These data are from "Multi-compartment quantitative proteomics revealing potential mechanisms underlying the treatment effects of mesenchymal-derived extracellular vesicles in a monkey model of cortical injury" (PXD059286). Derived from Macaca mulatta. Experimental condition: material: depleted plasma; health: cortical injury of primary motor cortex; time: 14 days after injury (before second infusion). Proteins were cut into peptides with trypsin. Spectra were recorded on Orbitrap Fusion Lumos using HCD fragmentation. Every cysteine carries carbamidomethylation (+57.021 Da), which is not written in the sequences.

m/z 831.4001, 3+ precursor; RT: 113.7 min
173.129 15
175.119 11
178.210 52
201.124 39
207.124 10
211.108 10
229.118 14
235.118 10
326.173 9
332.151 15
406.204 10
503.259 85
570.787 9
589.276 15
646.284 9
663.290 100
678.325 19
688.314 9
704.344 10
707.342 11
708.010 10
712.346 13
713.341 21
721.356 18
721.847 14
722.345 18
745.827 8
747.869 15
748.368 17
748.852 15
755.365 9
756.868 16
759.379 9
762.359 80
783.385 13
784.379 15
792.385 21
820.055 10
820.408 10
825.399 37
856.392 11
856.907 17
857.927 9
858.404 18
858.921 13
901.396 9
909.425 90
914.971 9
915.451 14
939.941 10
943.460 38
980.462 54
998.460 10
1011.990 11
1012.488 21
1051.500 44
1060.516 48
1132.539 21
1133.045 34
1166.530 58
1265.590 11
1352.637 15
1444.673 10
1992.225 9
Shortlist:
- EVGSPHGIILDSVDAAFVCPGSSR with a sodium ion in place of a proton (+21.982 Da) (unlocalised): 90%
Measured neutral mass: 2491.178 Da
Assignments: 175.119 = y1 | 201.124 = a2 | 207.124 = internal PH-CO | 211.108 = b2-H2O | 229.118 = b2 | 235.118 = internal PH | 332.151 = y6++ | 406.204 = y4 | 503.259 = y5 | 570.787 = b11++ | 589.276 = b6-H2O | 663.290 = y6 | 712.346 = b14-H2O++ | 721.356 = b14++ | 747.869 = b15-H2O++ | 748.368 = b15-H2O++ isotope | 755.365 = y22+++ | 756.868 = b15++ | 759.379 = b8-H2O | 762.359 = y7 | 783.385 = b16-H2O++ | 792.385 = b16++ | 825.399 = parent-H2O+++ | 856.907 = b17-H2O++ | 858.404 = y16++ | 909.425 = y8 | 915.451 = b18++ | 943.460 = y18++ | 980.462 = y9 | 1011.990 = y19++ | 1012.488 = y19++ isotope | 1051.500 = y10 | 1060.516 = y20++ | 1132.539 = y22++ | 1133.045 = y22++ isotope | 1166.530 = y11 | 1265.590 = y12 | 1352.637 = y13